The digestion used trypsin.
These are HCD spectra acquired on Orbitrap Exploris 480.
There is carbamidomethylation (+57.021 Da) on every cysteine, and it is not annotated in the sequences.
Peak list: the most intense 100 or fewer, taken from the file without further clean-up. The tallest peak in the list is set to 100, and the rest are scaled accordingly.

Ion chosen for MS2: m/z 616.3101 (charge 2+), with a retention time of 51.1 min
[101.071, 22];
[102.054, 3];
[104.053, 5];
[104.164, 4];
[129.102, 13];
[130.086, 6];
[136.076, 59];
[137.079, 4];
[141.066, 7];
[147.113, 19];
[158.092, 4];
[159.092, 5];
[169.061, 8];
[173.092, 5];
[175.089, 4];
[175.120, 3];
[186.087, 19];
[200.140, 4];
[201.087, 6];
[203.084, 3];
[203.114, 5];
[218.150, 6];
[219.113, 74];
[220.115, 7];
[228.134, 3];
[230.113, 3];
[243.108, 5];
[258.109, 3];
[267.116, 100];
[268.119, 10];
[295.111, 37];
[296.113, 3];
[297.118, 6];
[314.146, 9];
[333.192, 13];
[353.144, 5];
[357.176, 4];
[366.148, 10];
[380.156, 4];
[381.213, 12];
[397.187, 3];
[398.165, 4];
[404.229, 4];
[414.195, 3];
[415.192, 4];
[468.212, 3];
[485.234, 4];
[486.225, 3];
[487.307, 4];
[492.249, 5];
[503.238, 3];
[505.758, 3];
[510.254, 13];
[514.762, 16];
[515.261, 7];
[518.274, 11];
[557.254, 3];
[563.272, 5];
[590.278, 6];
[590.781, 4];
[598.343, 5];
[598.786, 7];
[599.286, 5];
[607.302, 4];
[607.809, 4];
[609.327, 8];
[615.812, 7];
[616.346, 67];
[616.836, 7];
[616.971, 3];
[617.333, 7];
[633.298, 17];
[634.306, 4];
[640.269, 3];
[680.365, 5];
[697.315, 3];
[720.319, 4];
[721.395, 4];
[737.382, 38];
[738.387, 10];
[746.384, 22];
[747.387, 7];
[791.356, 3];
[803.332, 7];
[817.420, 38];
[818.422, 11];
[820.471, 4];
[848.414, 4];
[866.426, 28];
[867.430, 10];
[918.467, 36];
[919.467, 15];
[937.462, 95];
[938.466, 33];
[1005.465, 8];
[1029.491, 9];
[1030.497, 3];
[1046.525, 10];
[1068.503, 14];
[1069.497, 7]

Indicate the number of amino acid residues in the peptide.
Residue count: 11.

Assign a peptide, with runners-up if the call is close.
ANQTALDNAWK
Confidence: 0.99

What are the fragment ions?
147.113 -> y1 +K | 333.192 -> y2 +W | 404.229 -> y3 +A | 518.274 -> y4 +N | 633.298 -> y5 +D | 746.384 -> y6 +L | 817.420 -> y7 +A | 918.467 -> y8 +T | 1046.525 -> y9 +Q | 186.087 -> b2 +AN | 314.146 -> b3 +Q | 415.192 -> b4 +T | 486.225 -> b5 +A | 129.102 -> y1-H2O | 130.086 -> y1-NH3 | 1029.491 -> y9-NH3 | 514.762 -> y9-H2O++ | 169.061 -> b2-NH3 | 297.118 -> b3-NH3 | 398.165 -> b4-NH3 | 697.315 -> b7-NH3 | 158.092 -> a2 | 607.302 -> prec-H2O++ | 414.195 -> ALDN internal | 101.071 -> Q immonium | 159.092 -> W immonium | 515.261 -> y9-H2O++ M+1 | 607.809 -> prec-H2O++ M+1 | 634.306 -> y5 M+1 | 747.387 -> y6 M+1 | 818.422 -> y7 M+1 | 919.467 -> y8 M+1 | 1030.497 -> y9-NH3 M+1
Likely co-fragmented peptide: YMAEGAVEYAK, charge 2, m/z 616.29; its peaks: 218.150 -> y2 | 295.111 -> b2 | 366.148 -> b3 | 381.213 -> y3 | 510.254 -> y4 | 609.327 -> y5 | 680.365 -> y6 | 737.382 -> y7 | 866.426 -> y8 | 937.462 -> y9 | 1068.503 -> y10